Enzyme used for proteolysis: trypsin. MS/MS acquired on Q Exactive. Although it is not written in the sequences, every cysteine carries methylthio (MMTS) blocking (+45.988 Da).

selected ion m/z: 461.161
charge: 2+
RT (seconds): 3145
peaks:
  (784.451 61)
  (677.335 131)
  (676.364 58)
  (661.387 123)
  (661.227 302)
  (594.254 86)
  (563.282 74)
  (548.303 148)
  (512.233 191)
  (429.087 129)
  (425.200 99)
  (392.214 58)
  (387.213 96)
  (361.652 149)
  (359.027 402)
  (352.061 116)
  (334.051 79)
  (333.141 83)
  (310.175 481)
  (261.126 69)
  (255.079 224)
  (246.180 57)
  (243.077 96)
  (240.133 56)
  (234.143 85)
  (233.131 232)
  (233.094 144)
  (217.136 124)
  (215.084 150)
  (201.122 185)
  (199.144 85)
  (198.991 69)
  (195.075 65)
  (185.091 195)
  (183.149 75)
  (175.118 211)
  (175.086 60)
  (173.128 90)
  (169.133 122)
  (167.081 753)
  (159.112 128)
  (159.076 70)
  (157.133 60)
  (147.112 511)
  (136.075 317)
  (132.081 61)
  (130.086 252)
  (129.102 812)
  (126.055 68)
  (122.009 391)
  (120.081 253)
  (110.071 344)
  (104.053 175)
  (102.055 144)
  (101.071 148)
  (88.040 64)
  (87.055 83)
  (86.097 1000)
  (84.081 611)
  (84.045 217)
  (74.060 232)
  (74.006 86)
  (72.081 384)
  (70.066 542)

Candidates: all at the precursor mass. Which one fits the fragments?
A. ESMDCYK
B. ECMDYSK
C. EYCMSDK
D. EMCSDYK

It is D, EMCSDYK. In terms of matched b and y ions, the counts are 2 for A, 3 for B, 1 for C and 5 for D.

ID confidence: 99%
Fragment ions:
147.11 y1
310.18 y2
425.20 y3
512.23 y4
661.23 y5
129.10 y1-H2O
130.09 y1-NH3
243.08 b2-H2O
102.06 a1
233.09 a2
334.05 internal CSD-H2O
352.06 internal CSD
84.05 imm(E-H2O)
84.08 imm(K-NH3)
88.04 imm(D)
104.05 imm(M)
136.08 imm(Y)